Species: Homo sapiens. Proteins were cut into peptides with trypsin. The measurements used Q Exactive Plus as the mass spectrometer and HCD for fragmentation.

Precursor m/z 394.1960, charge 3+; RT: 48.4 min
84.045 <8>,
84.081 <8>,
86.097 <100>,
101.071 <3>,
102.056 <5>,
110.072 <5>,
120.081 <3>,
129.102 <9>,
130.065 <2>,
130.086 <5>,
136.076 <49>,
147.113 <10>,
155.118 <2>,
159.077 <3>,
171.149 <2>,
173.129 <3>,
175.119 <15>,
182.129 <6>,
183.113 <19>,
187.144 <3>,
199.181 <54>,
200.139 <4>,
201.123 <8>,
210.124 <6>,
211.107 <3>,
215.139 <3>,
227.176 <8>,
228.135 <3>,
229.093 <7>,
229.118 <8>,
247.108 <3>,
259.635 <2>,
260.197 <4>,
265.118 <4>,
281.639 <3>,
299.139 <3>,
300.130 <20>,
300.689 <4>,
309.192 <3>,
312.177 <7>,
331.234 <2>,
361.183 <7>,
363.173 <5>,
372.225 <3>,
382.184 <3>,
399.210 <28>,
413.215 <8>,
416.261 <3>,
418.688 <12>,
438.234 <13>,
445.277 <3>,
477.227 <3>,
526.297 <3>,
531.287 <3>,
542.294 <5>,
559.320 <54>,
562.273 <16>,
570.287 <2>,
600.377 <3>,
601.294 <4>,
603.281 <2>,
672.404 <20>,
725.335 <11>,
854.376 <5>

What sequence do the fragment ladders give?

Charge 3+ and m/z 394.1960 put the neutral mass of the precursor at 1179.566 Da.

Here is the y series, read from the C-terminus and starting from water plus a proton (19.018):
y1 175.119: +156.101 = R
y2 312.177: +137.058 = H
y3 399.210: +87.033 = S
y4 562.273: +163.063 = Y
y5 725.335: +163.062 = Y
y6 854.376: +129.041 = E
Intact peptide (MH+) less the final y ion: 326.20 = a stretch that the mass alone does not identify

So far the sequence reads (326.20 Da)EYYSHR, with masses in place of the unread parts.

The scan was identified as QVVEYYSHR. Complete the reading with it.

- QVV: calculated 326.195, observed 326.20
Calculated mass 1179.567 Da; observed 1179.566 Da.

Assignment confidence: very strong
Assignments:
84.045	immonium E-H2O
101.071	a1
102.056	immonium E
110.072	immonium H
136.076	immonium Y
175.119	y1
200.139	a2
210.124	b2-H2O
211.107	b2-NH3
228.135	b2
281.639	y4²⁺
309.192	b3-H2O
312.177	y2
363.173	y5²⁺
382.184	y3-NH3
399.210	y3
418.688	y6-H2O²⁺
438.234	b4-H2O
477.227	y7²⁺
562.273	y4
601.294	b5-H2O
725.335	y5
854.376	y6